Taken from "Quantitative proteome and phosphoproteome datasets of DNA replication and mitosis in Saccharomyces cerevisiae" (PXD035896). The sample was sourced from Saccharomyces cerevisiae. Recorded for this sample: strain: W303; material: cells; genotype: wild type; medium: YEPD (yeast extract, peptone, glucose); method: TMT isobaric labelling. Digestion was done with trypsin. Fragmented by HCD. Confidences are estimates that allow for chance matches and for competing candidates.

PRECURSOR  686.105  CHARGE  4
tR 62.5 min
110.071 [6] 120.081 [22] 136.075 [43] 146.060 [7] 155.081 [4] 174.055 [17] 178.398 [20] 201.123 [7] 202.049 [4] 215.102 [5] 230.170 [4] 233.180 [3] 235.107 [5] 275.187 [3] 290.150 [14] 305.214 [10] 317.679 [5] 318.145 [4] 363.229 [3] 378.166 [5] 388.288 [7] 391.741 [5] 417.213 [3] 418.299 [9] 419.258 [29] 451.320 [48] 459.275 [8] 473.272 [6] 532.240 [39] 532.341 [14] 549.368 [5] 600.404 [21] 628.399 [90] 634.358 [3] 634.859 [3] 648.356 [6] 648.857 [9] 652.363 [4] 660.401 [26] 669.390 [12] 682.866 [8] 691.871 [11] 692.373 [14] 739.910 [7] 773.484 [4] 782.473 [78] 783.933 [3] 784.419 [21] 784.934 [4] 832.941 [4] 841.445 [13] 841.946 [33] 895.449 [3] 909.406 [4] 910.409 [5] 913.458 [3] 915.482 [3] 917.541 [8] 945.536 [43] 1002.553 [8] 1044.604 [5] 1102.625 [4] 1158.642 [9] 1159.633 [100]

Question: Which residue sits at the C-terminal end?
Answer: Lysine [K].

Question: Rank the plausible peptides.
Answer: [TMTpro]-NLQLGGDVGHSIADFEDW[Dioxidation]K[TMTpro]
ID confidence: 0.85

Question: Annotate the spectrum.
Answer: 451.320 y1; 419.258 b1; 660.401 b3; 120.081 immonium F; 784.419 y3; 692.373 b11(2+) iso1; 532.341 b2; 841.445 b14(2+); 669.390 y2; 691.871 b11(2+); 305.214 intact tag; 1158.642 b9; 648.857 b10(2+) iso1; 1002.553 b7; 682.866 b11-H2O(2+); 110.071 immonium H; 648.356 b10(2+); 773.484 b4; 652.363 y2-NH3; 895.449 y4-H2O; 783.933 b13(2+); 913.458 y4

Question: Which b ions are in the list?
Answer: b1, b2, b3, b4, b7, b9, b10, b11, b13 and b14.

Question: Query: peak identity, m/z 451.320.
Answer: The signal at m/z 451.320 is annotated y1: the last residue (K), charge 1+.

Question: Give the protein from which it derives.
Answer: Protein EAP1 (EAP1, P36041), residues 217 to 235.